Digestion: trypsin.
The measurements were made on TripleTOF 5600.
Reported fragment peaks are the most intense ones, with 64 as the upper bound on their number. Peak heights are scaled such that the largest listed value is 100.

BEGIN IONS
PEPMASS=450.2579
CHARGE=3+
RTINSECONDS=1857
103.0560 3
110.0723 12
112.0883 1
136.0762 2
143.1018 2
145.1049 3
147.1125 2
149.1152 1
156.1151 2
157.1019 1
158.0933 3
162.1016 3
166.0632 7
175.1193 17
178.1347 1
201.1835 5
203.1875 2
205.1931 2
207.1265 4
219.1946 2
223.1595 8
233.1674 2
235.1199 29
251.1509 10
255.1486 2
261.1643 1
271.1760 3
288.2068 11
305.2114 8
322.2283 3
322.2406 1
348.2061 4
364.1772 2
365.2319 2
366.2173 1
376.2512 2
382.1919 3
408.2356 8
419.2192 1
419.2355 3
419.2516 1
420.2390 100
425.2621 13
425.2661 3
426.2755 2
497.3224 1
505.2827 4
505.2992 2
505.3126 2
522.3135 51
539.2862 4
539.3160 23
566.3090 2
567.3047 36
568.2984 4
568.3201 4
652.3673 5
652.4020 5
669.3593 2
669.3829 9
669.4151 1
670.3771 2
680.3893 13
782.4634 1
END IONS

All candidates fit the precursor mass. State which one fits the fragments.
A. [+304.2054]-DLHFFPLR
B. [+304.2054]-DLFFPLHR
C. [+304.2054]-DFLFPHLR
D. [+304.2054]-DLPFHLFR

Option C. b and y ions that find a matching peak: 4 for A, 6 for B, 9 for C and 2 for D.

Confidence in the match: high
Annotation: 175.1193 [y1], 288.2068 [y2], 425.2621 [y3], 522.3135 [y4], 669.3829 [y5], 782.4634 [y6], 420.2390 [b1], 567.3047 [b2], 680.3893 [b3], 158.0933 [y1-NH3], 271.1760 [y2-NH3], 408.2356 [y3-NH3], 505.2827 [y4-NH3], 652.3673 [y5-NH3], 539.3160 [a2], 652.4020 [a3], 235.1199 [int(PH)], 251.1509 [int(HL)], 110.0723 [imm H], 112.0883 [imm R-NH3], 305.2114 [whole tag]